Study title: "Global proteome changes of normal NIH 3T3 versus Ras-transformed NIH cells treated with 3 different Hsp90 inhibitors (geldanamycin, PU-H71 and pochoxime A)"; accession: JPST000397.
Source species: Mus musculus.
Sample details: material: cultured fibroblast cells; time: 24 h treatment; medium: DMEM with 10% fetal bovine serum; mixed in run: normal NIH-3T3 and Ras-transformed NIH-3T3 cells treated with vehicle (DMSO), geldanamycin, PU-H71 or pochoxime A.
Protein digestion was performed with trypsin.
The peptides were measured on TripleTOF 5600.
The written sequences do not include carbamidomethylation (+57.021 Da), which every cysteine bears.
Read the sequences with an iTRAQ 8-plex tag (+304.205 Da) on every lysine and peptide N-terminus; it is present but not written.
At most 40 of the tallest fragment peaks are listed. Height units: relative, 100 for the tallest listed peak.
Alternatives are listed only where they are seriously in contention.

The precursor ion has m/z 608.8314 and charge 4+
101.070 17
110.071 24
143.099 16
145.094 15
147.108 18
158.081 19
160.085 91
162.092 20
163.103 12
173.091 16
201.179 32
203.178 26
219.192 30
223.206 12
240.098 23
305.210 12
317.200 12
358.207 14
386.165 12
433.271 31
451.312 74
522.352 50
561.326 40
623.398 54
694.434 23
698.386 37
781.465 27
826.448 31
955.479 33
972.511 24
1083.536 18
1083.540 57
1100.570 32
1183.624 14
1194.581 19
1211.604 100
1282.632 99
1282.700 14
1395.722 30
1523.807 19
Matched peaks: {"101.070": "imm. Q", "110.071": "imm. H", "173.091": "int. AT", "305.210": "whole tag", "386.165": "int. QEQ", "433.271": "b1", "451.312": "y1", "522.352": "y2", "561.326": "b2", "623.398": "y3", "694.434": "y4", "698.386": "b3", "781.465": "y5", "826.448": "b4", "955.479": "b5", "1083.540": "b6", "1194.581": "b7-17", "1211.604": "b7", "1282.632": "b8", "1395.722": "b9"}
Ranking:
- QQHQEQQALQQSATAK, secure
Molecular formula: C88[13C]14H170N32[15N]2O34; Theoretical neutral mass: 2431.3029 Da; Precursor mass error: -2.6 ppm; Intensity explained: 63%; Bonds covered: 14 of 15; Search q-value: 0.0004; Observed mass: 2431.296 Da